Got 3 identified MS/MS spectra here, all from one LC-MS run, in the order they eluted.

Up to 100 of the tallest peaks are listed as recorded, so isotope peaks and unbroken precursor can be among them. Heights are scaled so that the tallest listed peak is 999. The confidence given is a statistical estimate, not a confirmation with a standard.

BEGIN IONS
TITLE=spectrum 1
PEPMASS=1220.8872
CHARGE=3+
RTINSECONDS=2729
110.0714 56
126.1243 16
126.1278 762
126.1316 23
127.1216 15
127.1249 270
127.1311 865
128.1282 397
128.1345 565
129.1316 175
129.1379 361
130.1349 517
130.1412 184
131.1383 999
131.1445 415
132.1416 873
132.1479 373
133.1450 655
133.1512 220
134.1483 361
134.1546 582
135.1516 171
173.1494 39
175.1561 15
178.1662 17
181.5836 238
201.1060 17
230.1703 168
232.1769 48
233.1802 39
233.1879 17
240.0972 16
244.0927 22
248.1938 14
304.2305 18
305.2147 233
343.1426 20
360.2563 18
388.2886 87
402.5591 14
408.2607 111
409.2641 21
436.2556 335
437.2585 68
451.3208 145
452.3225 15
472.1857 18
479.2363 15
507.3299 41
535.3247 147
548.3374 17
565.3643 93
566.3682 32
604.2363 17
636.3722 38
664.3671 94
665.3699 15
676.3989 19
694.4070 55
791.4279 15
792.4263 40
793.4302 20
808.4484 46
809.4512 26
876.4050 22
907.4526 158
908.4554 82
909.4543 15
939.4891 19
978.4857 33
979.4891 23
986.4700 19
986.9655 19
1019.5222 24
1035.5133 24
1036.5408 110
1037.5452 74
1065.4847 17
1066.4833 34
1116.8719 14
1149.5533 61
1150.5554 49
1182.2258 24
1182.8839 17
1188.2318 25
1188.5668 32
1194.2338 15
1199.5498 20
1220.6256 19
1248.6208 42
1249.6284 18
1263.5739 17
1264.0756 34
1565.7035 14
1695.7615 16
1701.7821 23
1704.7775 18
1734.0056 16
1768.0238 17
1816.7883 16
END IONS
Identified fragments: y1 451.3208, y2 565.3643, y3 694.4070, y4 808.4484, y5 939.4891, y6 1036.5408, b1 436.2556, b2 535.3247, b3 664.3671, b4 792.4263, b5 907.4526, b6 978.4857, b7 1035.5133, b8 1149.5533, b9 1248.6208, b15++ 986.4700, y2-NH3 548.3374, y3-H2O 676.3989, y4-NH3 791.4279, y6-NH3 1019.5222, b20-H3PO4++ 1263.5739, a1 408.2607, a2 507.3299, a3 636.3722, a9 1220.6256, QD internal 244.0927, PMN internal 343.1426, NEPM internal 472.1857, imm H 110.0714, tag ion 305.2147, reporter ion 126.1243, reporter ion 126.1278, reporter ion 126.1316, reporter ion 127.1216, reporter ion 127.1249, reporter ion 127.1311, reporter ion 128.1282, reporter ion 128.1345, reporter ion 129.1316, reporter ion 129.1379, reporter ion 130.1349, reporter ion 130.1412, reporter ion 131.1383, reporter ion 131.1445, reporter ion 132.1416, reporter ion 132.1479, reporter ion 133.1450, reporter ion 133.1512, reporter ion 134.1483, reporter ion 134.1546, reporter ion 135.1516, a1 isotope 409.2641, b1 isotope 437.2585, y1 isotope 452.3225, y2 isotope 566.3682, b3 isotope 665.3699, b4 isotope 793.4302, y4 isotope 809.4512, b5 isotope 908.4554, b5 2nd isotope 909.4543, b6 isotope 979.4891, b15++ isotope 986.9655, y6 isotope 1037.5452, b8 isotope 1150.5554, b9 isotope 1249.6284, b20-H3PO4++ isotope 1264.0756
Call: [TMTpro]-MVEQDAGNVHSNNRDQNS[Phospho]NEPMNENK[TMTpro] isolated at M+1 (0.90)
Modified residues: a TMTpro tag on the N-terminus, phosphorylation on S18 and a TMTpro tag on K26
Intensity explained: 91%
Protein's organism: Plasmodium falciparum

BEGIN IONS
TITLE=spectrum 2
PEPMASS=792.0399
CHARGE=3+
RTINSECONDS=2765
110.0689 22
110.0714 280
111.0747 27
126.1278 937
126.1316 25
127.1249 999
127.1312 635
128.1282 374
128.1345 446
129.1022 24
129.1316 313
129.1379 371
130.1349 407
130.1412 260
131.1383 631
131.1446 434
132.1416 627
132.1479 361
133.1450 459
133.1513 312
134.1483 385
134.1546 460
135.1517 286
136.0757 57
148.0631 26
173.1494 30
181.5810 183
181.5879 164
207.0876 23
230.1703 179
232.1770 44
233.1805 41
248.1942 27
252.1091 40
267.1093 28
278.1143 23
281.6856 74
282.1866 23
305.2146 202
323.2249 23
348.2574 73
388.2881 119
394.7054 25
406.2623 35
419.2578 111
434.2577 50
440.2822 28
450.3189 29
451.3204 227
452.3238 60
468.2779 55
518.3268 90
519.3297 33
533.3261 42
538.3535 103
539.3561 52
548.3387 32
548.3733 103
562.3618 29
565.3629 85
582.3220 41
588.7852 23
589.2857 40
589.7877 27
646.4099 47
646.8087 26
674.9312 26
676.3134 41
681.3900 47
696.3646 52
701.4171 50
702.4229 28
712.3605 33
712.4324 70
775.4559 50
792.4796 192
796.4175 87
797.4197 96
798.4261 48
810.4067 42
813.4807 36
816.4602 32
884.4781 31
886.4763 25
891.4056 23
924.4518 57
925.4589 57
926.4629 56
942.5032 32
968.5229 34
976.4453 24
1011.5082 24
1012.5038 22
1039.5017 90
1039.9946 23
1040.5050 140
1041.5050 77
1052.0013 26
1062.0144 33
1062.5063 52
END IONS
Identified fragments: y1 451.3204, y2 538.3535, y3 701.4171, b1 419.2578, b2 518.3268, b3 681.3900, b4 796.4175, b5 925.4589, b6 1039.5017, b7++ 588.7852, y5-H3PO4 884.4781, a6 1011.5082, imm H 110.0714, imm Y 136.0757, tag ion 305.2146, reporter ion 126.1278, reporter ion 126.1316, reporter ion 127.1249, reporter ion 127.1312, reporter ion 128.1282, reporter ion 128.1345, reporter ion 129.1316, reporter ion 129.1379, reporter ion 130.1349, reporter ion 130.1412, reporter ion 131.1383, reporter ion 131.1446, reporter ion 132.1416, reporter ion 132.1479, reporter ion 133.1450, reporter ion 133.1513, reporter ion 134.1483, reporter ion 134.1546, reporter ion 135.1517, imm H isotope 111.0747, y1 isotope 452.3238, b2 isotope 519.3297, y2 isotope 539.3561, b7++ isotope 589.2857, b7++ 2nd isotope 589.7877, y3 isotope 702.4229, b4 isotope 797.4197, b4 2nd isotope 798.4261, b5 isotope 926.4629, a6 isotope 1012.5038, b6 isotope 1040.5050, b6 2nd isotope 1041.5050
Call: [TMTpro]-NVYDENHNTS[Phospho]NYSK[TMTpro] isolated at M+1 (0.85) or [TMTpro]-NVYDENHNT[Phospho]SNYSK[TMTpro] isolated at M+1 (0.10)
Too few site-determining ions to place the modification firmly.
Modified residues: a TMTpro tag on the N-terminus, phosphorylation on S10 and a TMTpro tag on K14
Intensity explained: 80%
Protein's organism: Plasmodium falciparum

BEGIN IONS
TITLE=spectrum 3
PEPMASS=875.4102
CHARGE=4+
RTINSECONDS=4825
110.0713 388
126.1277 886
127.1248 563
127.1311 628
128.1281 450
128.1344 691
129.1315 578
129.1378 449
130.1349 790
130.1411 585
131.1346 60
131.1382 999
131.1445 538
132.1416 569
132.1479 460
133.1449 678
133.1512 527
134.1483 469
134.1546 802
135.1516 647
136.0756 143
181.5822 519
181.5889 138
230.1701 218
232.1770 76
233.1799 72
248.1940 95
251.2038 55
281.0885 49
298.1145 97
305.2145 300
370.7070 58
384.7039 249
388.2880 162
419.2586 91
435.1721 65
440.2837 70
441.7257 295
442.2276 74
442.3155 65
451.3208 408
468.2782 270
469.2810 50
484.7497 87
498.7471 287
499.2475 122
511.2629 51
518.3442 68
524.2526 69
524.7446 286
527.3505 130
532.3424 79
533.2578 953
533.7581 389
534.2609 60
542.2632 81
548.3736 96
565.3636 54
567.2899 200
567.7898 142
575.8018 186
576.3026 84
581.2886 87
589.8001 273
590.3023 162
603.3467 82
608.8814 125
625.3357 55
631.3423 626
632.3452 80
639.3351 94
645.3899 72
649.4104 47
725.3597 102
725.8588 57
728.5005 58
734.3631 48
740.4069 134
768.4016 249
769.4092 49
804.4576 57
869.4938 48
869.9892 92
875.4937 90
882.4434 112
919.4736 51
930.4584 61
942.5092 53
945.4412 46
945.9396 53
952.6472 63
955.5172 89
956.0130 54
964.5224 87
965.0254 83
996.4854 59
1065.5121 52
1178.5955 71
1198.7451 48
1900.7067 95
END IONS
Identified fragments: y1 451.3208, y2++ 442.3155, b1 468.2782, b2 631.3423, b3 768.4016, b3++ 384.7039, b4 882.4434, b4++ 441.7257, b5 996.4854, b5++ 498.7471, y3-H3PO4 952.6472, y4-H3PO4++ 527.3505, y5-H3PO4++ 608.8814, b6-H3PO4 1065.5121, b6-H3PO4++ 533.2578, b7-H3PO4 1178.5955, b7-H3PO4++ 589.8001, b8-H3PO4++ 639.3351, b10-H3PO4++ 725.3597, a1 440.2837, a2 603.3467, a3 740.4069, S[Phospho]I internal 281.0885, imm H 110.0713, imm Y 136.0756, tag ion 305.2145, reporter ion 126.1277, reporter ion 127.1248, reporter ion 127.1311, reporter ion 128.1281, reporter ion 128.1344, reporter ion 129.1315, reporter ion 129.1378, reporter ion 130.1349, reporter ion 130.1411, reporter ion 131.1346, reporter ion 131.1382, reporter ion 131.1445, reporter ion 132.1416, reporter ion 132.1479, reporter ion 133.1449, reporter ion 133.1512, reporter ion 134.1483, reporter ion 134.1546, reporter ion 135.1516, b4++ isotope 442.2276, b1 isotope 469.2810, b5++ isotope 499.2475, b6-H3PO4++ isotope 533.7581, b6-H3PO4++ 2nd isotope 534.2609, b7-H3PO4++ isotope 590.3023, b2 isotope 632.3452, b10-H3PO4++ isotope 725.8588, b3 isotope 769.4092
Call: [TMTpro]-YYHNNS[Phospho]IVGDQENS[Phospho]VYTS[Phospho]K[TMTpro]K[TMTpro] (0.90) or [TMTpro]-YYHNNS[Phospho]IVGDQENS[Phospho]VYT[Phospho]SK[TMTpro]K[TMTpro] (0.05)
Too few site-determining ions to place the modification firmly.
Modified residues: a TMTpro tag on the N-terminus, phosphorylation on S6, phosphorylation on S14, phosphorylation on S18, a TMTpro tag on K19 and a TMTpro tag on K20
Intensity explained: 80%
Protein's organism: Plasmodium falciparum

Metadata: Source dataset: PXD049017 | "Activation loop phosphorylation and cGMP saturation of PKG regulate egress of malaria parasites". The sample material stems from Plasmodium falciparum 3D7. Conditions of this sample: strain: 3D7; material: schizonts; treatment: compound 2 for 2 h then washout for 15 min; extract: phosphopeptides (SMOAC TiO2 and Fe-NTA), high pH reversed-phase fraction; tmt mix: PKG-GFP control, pkg T695A and pkg T695E lines (rapamycin treated), 3 biological x 2 technical replicates; fraction: 4. Digested with trypsin. The instrument in this experiment was Orbitrap Eclipse; ions were fragmented by HCD.